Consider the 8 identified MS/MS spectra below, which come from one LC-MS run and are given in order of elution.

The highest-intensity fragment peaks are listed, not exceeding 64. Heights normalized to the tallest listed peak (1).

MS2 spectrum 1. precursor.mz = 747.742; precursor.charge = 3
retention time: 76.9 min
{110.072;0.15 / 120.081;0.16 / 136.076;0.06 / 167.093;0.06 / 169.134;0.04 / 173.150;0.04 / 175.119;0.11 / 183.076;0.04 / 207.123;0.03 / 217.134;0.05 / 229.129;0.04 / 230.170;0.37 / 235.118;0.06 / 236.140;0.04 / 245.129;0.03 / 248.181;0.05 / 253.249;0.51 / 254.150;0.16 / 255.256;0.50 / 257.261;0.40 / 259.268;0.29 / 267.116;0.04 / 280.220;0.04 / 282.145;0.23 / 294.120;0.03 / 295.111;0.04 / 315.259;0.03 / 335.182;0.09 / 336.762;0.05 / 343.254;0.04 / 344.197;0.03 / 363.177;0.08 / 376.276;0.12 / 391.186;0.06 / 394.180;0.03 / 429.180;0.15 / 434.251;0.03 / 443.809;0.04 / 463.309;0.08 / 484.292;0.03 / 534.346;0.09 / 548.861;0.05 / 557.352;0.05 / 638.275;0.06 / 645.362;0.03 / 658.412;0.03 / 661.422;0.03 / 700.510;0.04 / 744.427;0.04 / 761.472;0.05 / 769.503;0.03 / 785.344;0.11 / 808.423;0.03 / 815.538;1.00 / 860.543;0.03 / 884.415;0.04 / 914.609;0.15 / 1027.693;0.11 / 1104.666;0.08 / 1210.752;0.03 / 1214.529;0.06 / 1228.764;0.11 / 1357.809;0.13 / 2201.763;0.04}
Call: [+229.1629]-K[+229.1629]LDVISNEVFSNC[+45.9877]LR
Estimated confidence: 0.90
What each peak is:
ion	m/z
immonium F	120.081
y1	175.119
cleaved tag	230.170
b6-H2O^2	548.861
y5	638.275
b2	700.510
y6	785.344
b3	815.538
y7	884.415
b4	914.609
b5	1027.693
b7-H2O	1210.752
y10	1214.529
b7	1228.764
b8	1357.809

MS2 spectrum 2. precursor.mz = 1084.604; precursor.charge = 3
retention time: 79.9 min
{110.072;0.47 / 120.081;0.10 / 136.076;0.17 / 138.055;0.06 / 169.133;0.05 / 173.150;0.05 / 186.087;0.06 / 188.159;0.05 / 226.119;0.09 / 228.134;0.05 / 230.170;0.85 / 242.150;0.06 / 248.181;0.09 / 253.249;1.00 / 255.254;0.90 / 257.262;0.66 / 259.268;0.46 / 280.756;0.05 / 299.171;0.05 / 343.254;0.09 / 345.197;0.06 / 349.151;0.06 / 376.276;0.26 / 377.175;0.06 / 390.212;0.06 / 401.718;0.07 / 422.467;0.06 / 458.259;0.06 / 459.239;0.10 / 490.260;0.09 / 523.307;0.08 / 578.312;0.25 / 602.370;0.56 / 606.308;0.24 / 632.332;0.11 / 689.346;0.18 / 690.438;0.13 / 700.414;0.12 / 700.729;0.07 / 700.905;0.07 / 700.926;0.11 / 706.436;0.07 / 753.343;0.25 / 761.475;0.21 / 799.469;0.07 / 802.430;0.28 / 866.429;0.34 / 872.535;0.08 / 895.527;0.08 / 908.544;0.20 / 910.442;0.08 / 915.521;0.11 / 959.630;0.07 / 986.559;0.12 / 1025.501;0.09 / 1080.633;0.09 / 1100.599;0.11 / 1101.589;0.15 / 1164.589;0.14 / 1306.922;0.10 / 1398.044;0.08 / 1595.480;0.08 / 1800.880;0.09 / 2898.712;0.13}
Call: (+229.16)-DGGFM(+15.99)ILANYIGALGNPQNTK(+229.16)PEK(+229.16)
Estimated confidence: 0.90
Share of listed intensity explained: 38% | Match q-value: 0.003 | Taxon: Pisum sativum
What each peak is:
ion	m/z
immonium F	120.081
immonium Y	136.076
cleaved tag	230.170
IGA internal	242.150
LAN internal	299.171
b1	345.197
ANY internal	349.151
y1	376.276
b3	459.239
a4	578.312
y3	602.370
b4	606.308
b5-CH4SO	689.346
y8^2	700.414
b5	753.343
b6-CH4SO	802.430
b6	866.429
y4	959.630
b9-CH4SO	1100.599
b9	1164.589

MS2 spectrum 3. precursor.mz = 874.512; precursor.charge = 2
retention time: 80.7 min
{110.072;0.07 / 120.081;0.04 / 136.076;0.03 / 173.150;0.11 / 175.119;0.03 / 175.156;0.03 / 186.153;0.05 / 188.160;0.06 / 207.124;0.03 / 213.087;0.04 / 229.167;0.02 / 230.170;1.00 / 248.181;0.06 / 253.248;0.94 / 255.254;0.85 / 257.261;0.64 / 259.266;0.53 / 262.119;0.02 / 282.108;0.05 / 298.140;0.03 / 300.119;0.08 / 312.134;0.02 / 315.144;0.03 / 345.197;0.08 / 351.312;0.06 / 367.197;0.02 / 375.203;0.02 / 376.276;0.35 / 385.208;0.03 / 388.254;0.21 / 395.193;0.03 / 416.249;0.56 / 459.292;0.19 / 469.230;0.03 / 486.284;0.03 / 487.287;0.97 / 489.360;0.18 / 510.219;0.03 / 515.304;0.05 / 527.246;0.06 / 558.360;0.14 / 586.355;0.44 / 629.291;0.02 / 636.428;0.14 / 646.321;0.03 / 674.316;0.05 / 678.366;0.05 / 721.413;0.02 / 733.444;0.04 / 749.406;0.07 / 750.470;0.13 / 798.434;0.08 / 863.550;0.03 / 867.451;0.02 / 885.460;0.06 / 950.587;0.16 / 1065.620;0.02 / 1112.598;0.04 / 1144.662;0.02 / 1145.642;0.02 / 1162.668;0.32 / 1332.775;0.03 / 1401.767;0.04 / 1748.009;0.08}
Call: (+229.16)-WAVPDSLNFLK(+229.16)
Estimated confidence: 0.99
Share of listed intensity explained: 58% | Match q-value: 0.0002 | Taxon: Pisum sativum
What each peak is:
ion	m/z
immonium F	120.081
PD internal	213.087
cleaved tag	230.170
NF internal	262.119
PDS-H2O internal	282.108
PDS internal	300.119
LNF internal	375.203
y1	376.276
a1	388.254
b1	416.249
a2	459.292
b2	487.287
y2	489.360
PDSLN internal	527.246
a3	558.360
b3	586.355
y3	636.428
PDSLNF internal	674.316
y4-NH3	733.444
y4	750.470
b5	798.434
y5	863.550
b6-H2O	867.451
b6	885.460
y6	950.587
y7	1065.620
b8	1112.598
y8-H2O	1144.662
y8-NH3	1145.642
y8	1162.668
y10	1332.775
parent	1748.009

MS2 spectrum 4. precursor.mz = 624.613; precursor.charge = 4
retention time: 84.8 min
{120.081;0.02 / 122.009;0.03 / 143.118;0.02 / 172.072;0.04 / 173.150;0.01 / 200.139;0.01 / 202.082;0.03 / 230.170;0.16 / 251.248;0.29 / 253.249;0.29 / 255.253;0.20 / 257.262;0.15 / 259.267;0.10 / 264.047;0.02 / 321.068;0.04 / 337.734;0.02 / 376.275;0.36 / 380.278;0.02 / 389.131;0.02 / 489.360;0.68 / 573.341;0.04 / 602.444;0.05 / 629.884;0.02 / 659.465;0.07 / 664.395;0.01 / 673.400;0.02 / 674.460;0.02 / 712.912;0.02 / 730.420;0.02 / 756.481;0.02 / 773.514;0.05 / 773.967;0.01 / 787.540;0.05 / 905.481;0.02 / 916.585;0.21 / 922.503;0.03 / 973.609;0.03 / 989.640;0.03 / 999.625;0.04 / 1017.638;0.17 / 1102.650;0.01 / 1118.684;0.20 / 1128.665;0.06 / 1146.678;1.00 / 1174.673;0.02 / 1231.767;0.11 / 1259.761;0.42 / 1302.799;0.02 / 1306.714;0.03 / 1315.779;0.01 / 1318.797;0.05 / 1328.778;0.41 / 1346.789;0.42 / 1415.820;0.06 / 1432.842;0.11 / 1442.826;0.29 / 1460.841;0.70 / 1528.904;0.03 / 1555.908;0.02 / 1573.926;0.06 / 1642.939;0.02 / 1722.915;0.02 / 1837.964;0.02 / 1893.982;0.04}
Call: [+229.1629]-SK[+229.1629]IETELSNIC[+45.9877]NGILK[+229.1629]
Estimated confidence: 0.90
What each peak is:
ion	m/z
NG internal	172.072
SN internal	202.082
cleaved tag	230.170
C[+45.9877]N internal	264.047
C[+45.9877]NG internal	321.068
b2^2	337.734
y1	376.275
y2	489.360
y3	602.444
y4	659.465
b2	674.460
y5-NH3	756.481
y5	773.514
b3	787.540
y6-NH3	905.481
b4	916.585
y6	922.503
a5	989.640
b5-H2O	999.625
b5	1017.638
a6	1118.684
b6-H2O	1128.665
b6	1146.678
a7	1231.767
b7	1259.761
a8	1318.797
b8-H2O	1328.778
b8	1346.789
a9	1432.842
b9-H2O	1442.826
b9	1460.841
b10-H2O	1555.908
b10	1573.926
b11	1722.915
b13	1893.982

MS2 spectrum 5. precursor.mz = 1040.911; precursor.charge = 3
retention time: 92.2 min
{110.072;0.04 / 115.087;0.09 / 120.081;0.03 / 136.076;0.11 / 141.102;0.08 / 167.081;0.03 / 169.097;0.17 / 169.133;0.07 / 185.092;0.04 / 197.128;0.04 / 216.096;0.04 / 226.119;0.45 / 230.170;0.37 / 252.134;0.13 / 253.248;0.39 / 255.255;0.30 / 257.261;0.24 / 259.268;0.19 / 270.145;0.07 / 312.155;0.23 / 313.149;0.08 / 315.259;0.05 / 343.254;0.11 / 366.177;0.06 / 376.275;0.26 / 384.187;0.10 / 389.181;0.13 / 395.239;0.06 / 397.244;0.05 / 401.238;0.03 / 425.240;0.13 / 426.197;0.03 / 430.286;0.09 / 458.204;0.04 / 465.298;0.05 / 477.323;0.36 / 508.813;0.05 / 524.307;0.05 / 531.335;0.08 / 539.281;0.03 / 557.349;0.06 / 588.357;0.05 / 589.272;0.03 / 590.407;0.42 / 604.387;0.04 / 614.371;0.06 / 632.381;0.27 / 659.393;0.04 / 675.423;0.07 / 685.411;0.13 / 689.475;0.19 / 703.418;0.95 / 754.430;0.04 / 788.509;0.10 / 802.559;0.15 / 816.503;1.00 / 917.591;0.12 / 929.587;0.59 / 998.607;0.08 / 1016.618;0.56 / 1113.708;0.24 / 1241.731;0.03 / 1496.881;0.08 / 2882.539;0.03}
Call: [+229.1629]-LSTTAIISPQYC[+45.9877]APATNPVDLVITK[+229.1629]
Estimated confidence: 0.90
Taxon: Pisum sativum
What each peak is:
ion	m/z
immonium Y	136.076
AP-CO internal	141.102
SP-H2O internal	167.081
AP internal	169.097
PV-CO internal	169.133
SP internal	185.092
PV internal	197.128
TN internal	216.096
PQ internal	226.119
cleaved tag	230.170
PAT-H2O internal	252.134
PAT internal	270.145
PVD internal	312.155
SPQ internal	313.149
a1	315.259
b1	343.254
y1	376.275
PATN internal	384.187
PQY internal	389.181
PVDL internal	425.240
NPVD internal	426.197
b2	430.286
y2	477.323
PVDLV internal	524.307
b3	531.335
y3	590.407
a4	604.387
b4	632.381
a5	675.423
b5-H2O	685.411
y4	689.475
b5	703.418
a6	788.509
y5	802.559
b6	816.503
y6	917.591
b7	929.587
b8-H2O	998.607
b8	1016.618
y8	1113.708
b10	1241.731
y12	1496.881

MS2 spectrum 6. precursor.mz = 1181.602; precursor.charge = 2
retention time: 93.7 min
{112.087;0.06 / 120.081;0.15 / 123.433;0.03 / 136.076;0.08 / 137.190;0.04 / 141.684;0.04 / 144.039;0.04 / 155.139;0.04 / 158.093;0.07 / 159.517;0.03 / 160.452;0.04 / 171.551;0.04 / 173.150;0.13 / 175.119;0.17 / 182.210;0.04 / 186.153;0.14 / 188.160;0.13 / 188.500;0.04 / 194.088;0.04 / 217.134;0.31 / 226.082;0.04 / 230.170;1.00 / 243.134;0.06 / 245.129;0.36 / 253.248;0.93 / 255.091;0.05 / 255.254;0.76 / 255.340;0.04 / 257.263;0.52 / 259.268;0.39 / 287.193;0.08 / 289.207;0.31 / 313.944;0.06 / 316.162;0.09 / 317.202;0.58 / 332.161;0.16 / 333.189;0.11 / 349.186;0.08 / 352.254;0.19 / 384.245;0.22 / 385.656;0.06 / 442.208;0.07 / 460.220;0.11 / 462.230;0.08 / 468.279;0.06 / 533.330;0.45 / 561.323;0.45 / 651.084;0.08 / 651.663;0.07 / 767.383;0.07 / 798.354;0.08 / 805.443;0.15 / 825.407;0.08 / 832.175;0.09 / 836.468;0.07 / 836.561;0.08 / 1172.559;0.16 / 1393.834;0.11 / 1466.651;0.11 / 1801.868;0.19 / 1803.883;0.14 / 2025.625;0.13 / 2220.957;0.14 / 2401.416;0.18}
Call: (+229.16)-SPFPFSQAVEAFSYLETGR
Estimated confidence: 0.90
Share of listed intensity explained: 41% | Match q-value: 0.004
What each peak is:
ion	m/z
immonium R-NH3	112.087
immonium F	120.081
immonium Y	136.076
y1-NH3	158.093
y1	175.119
cleaved tag	230.170
a1	289.207
y3-NH3	316.162
b1	317.202
PFS internal	332.161
y3	333.189
PFSQ internal	460.220
y4	462.230
a3	533.330
b3	561.323
b5	805.443
y7	825.407
y10	1172.559
y16	1801.868

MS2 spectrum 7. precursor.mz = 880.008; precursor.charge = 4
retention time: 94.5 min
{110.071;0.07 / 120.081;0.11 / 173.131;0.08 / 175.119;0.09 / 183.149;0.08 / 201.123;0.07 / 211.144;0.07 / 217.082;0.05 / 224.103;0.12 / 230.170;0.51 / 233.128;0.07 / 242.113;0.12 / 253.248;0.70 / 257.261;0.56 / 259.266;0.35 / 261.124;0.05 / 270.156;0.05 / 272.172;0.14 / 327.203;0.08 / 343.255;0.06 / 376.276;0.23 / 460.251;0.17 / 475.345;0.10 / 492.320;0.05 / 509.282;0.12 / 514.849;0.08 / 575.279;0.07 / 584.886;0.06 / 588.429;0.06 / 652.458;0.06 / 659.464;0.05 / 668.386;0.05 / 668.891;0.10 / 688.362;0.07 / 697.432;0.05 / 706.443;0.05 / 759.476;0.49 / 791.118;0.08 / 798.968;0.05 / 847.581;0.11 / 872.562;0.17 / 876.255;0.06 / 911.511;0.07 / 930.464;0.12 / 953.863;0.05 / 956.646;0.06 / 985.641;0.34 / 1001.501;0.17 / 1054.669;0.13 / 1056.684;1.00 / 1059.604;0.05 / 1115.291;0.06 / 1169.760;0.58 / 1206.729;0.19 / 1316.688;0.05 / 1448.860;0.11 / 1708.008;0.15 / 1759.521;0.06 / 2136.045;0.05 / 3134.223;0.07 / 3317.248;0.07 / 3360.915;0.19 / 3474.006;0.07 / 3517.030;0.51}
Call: (+229.16)-LFK(+229.16)PFDELFVDSK(+229.16)DFNVEALVK(+229.16)
Estimated confidence: 0.90
Share of listed intensity explained: 23% | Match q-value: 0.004 | Taxon: Pisum sativum
What each peak is:
ion	m/z
immonium F	120.081
cleaved tag	230.170
b1	343.255
y1	376.276
y2	475.345
y3	588.429
y4	659.464
b7^2	668.386
b3	847.581
b6	1206.729
b8	1448.860
y11	1708.008
parent	3517.030

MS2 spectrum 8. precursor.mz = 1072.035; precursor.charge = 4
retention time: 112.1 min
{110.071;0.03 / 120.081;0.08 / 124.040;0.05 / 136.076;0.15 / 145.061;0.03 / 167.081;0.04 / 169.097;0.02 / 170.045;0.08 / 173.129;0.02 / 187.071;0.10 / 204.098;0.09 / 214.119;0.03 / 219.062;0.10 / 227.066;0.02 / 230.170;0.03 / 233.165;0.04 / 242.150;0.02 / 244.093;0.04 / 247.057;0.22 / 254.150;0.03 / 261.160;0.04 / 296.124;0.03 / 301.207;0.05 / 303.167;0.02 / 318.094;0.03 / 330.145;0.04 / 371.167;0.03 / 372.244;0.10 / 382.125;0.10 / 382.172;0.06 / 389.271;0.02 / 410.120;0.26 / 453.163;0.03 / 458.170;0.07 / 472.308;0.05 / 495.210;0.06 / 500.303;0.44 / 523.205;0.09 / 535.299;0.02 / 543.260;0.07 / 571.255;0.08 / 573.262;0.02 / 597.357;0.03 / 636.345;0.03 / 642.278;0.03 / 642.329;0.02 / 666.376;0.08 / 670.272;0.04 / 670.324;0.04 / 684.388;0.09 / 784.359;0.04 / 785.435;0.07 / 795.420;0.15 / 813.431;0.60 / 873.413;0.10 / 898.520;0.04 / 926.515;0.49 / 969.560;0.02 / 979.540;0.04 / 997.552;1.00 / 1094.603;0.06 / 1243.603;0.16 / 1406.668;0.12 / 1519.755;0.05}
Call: [+229.1629]-AAQPSEIAPC[+45.9877]YLFLASLQDSSYFTGQVLHPNGGMIVNA
Estimated confidence: 0.90
Taxon: Pisum sativum
What each peak is:
ion	m/z
immonium H	110.071
immonium F	120.081
immonium Y	136.076
AP internal	169.097
y2-NH3	187.071
y2	204.098
VN internal	214.119
PC[+45.9877]-CO internal	219.062
cleaved tag	230.170
LF-CO internal	233.165
LQ internal	242.150
QD internal	244.093
PC[+45.9877] internal	247.057
LF internal	261.160
b1	301.207
y3	303.167
APC[+45.9877] internal	318.094
b2	372.244
PC[+45.9877]Y internal	410.120
DSSY internal	453.163
a3	472.308
b3	500.303
PC[+45.9877]YL internal	523.205
b4	597.357
b5-H2O	666.376
PC[+45.9877]YLF internal	670.272
b5	684.388
a6	785.435
b6-H2O	795.420
b6	813.431
a7	898.520
b7	926.515
a8	969.560
b8-H2O	979.540
b8	997.552
b9	1094.603
b10	1243.603
b11	1406.668
b12	1519.755

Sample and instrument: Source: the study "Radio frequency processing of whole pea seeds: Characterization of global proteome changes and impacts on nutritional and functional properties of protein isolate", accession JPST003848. This sample is of Lathyrus oleraceus subsp. oleraceus origin. Recorded for this sample: material: seed protein isolate. Protease used: trypsin. Instrument for these spectra: Q Exactive.